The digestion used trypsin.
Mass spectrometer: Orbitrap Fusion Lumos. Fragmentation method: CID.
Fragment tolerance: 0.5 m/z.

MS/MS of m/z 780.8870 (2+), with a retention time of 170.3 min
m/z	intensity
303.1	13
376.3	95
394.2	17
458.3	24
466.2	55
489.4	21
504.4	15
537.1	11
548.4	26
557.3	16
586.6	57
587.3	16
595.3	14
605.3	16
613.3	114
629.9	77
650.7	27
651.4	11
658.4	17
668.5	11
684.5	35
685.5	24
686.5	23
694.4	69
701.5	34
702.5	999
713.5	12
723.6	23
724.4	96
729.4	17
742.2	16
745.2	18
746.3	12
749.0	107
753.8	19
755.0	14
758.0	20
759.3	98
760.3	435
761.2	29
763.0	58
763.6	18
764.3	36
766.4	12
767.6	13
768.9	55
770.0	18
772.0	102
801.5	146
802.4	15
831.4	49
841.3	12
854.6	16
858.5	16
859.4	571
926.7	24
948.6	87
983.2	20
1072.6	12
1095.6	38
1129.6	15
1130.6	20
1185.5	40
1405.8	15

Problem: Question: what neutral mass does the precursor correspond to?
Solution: By the relation M = (m/z − 1.00728) × 2, M is 1559.759 Da.

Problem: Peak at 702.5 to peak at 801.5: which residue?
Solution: Observed 99.0, residue mass 99.1, matched to valine (V).

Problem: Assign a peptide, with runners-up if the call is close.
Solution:
1. [Acetyl]-MEYFM[Oxidation]VPTQK[TMT6plex] (prob. 99%)

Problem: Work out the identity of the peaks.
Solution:
376.3: y1
504.4: y2
702.5: y4
801.5: y5
948.6: y6
1095.6: y7
548.4: y7++
629.9: y8++
694.4: y9++
466.2: b3
613.3: b4
760.3: b5
859.4: b6
1185.5: b9
684.5: y4-H2O
831.4: a6
772.0: parent-H2O++
761.2: b5 M+1
802.4: y5 M+1

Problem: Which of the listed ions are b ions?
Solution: b3, b4, b5, b6 and b9.

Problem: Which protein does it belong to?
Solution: Transcription factor AP-4 (TFAP4, Q01664), residues 1 to 10.

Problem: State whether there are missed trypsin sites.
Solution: No.